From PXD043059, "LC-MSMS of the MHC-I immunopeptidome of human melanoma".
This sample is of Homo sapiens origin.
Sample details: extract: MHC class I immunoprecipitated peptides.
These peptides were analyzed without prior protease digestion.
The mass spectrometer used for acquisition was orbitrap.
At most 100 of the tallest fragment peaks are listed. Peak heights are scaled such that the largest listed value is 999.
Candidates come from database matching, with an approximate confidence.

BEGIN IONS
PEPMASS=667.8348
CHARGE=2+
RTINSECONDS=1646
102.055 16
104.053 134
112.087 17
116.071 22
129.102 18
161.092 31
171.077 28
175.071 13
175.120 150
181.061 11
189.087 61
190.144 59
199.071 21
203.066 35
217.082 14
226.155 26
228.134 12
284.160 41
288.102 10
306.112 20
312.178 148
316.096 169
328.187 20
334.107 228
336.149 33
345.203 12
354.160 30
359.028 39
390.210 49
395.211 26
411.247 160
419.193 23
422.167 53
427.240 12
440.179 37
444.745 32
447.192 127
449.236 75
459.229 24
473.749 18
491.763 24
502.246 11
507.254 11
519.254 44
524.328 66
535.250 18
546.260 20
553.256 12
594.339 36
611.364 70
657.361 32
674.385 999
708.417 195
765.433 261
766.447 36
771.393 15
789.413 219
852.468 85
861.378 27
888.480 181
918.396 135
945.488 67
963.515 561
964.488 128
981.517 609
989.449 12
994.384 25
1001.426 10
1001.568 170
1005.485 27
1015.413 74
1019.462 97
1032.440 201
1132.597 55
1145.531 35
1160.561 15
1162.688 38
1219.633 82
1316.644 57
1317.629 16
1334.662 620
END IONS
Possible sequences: {"DSMLVDPKHHR": "firm, 99%"}
PTMs: none
Error: -0.8 ppm
Intensity explained: 49%
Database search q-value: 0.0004
Neutral mass: 1333.655 Da
Order taken from the database: P7-K8
Marked peaks:
175.120  y1
312.178  y2
449.236  y3
674.385  y5
789.413  y6
395.211  y6 2+
888.480  y7
444.745  y7 2+
1001.568  y8
1132.597  y9
1219.633  y10
203.066  b2
334.107  b3
447.192  b4
546.260  b5
1160.561  b10
657.361  y5-NH3
771.393  y6-H2O
316.096  b3-H2O
1005.485  b9-H2O
175.071  a2
306.112  a3
419.193  a4
1334.662  prec
328.187  internal-LVD
459.229  internal-MLVD
104.053  Imm-M
112.087  Imm-R-NH3